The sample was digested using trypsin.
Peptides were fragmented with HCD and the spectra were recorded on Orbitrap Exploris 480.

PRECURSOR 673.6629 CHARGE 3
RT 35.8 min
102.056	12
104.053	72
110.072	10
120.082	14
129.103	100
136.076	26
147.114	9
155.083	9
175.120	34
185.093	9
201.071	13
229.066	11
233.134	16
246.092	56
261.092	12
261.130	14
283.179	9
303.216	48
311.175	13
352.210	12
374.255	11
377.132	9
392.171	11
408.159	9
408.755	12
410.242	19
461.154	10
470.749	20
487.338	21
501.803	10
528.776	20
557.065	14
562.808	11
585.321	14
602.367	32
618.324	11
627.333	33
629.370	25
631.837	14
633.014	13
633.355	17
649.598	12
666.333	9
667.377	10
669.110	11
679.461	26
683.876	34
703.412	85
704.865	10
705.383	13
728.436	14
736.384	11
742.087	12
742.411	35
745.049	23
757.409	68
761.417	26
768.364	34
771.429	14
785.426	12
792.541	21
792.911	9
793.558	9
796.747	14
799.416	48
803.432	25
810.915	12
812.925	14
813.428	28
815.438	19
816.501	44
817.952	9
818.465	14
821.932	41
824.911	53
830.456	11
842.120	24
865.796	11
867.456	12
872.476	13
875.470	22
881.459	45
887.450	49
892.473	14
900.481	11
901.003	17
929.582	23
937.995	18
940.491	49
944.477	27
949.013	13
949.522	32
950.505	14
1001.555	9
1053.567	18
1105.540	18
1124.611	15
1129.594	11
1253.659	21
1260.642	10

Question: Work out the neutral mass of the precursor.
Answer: 2017.967 Da = 3 × (m/z − 1.00728).

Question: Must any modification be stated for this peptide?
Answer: Modifications to report: none.

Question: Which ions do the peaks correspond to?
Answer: y1 +R (175.120), y6 (803.432), y7 +H (940.491), y7^2+ (470.749), y8 +I (1053.567), y9 +A (1124.611), y9^2+ (562.808), y10 +E (1253.659), y10^2+ (627.333), y11^2+ +I (683.876), y12^2+ +F (757.409), y13^2+ +E (821.932), y14^2+ +M (887.450), y15^2+ +N (944.477), b2 +MN (246.092), b3 +M (377.132), y6-H2O (785.426), y10-H2O^2+ (618.324), y13-H2O^2+ (812.925), y13-NH3^2+ (813.428), b2-NH3 (229.066), internal MEF (408.159), imm(E) (102.056), imm(M) (104.053), imm(H) (110.072), imm(F) (120.082)

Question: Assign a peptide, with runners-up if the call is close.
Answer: MNMEFIEAIHELEKER (confident)
Looks chimeric with: M[Oxidation]LMTKDDLTRDQALLLLTDLAKR, charge 4, m/z 673.37; its peaks: b2 (261.130), y2 (303.216), y3 (374.255), b3 (392.171), y4 (487.338), y5 (602.367), y6 (703.412), y7 (816.501), y8 (929.582)